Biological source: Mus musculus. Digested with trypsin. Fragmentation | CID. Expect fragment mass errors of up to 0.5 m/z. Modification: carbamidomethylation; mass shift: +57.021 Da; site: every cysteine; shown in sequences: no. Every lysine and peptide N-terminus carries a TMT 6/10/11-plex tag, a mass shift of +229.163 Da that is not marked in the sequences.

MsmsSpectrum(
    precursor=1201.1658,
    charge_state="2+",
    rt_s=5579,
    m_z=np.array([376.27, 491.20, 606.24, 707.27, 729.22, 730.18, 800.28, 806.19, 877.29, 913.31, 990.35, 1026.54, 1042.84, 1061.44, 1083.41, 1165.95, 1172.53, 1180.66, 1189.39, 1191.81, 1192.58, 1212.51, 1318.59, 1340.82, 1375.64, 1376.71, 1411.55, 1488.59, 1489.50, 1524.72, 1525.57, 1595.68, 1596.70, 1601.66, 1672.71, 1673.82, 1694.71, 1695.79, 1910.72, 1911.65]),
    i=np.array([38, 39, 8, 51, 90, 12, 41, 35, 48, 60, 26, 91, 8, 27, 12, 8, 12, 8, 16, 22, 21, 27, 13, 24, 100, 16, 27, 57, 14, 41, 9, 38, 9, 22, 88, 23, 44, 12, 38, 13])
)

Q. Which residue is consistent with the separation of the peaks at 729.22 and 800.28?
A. The interval measures 71.06 and matches alanine (A), residue mass 71.04.

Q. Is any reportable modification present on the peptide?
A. Modifications to report: none.

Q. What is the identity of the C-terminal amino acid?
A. The residue is lysine (K).

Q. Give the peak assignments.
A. y1 +K at 376.27 | y2 +D at 491.20 | y3 +D at 606.24 | y4 +T at 707.27 | y5 +V at 806.19 | y6 +A at 877.29 | y7 +L at 990.35 | y8 +A at 1061.44 | y9 +Q at 1189.39 | y10 +E at 1318.59 | y11 +G at 1375.64 | y12 +L at 1488.59 | y13 +I at 1601.66 | y14 +A at 1672.71 | y18++ at 1042.84 | b5 at 729.22 | b6 +A at 800.28 | b7 +I at 913.31 | b8 +L at 1026.54 | b9 +G at 1083.41 | b10 +E at 1212.51 | b12 +QA at 1411.55 | b13 +L at 1524.72 | b14 +A at 1595.68 | b15 +V at 1694.71 | b17 +TD at 1910.72 | y9-NH3 at 1172.53 | precursor-H2O++ at 1191.81 | b5 isotope at 730.18 | y11 isotope at 1376.71 | y12 isotope at 1489.50 | b13 isotope at 1525.57 | b14 isotope at 1596.70 | y14 isotope at 1673.82 | b15 isotope at 1695.79 | b17 isotope at 1911.65

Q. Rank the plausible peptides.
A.
1. SPLSDAILGEQALAVTDDK (firm, 99%)

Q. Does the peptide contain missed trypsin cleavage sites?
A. Count: 0.

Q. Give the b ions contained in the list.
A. b5, b6, b7, b8, b9, b10, b12, b13, b14, b15 and b17.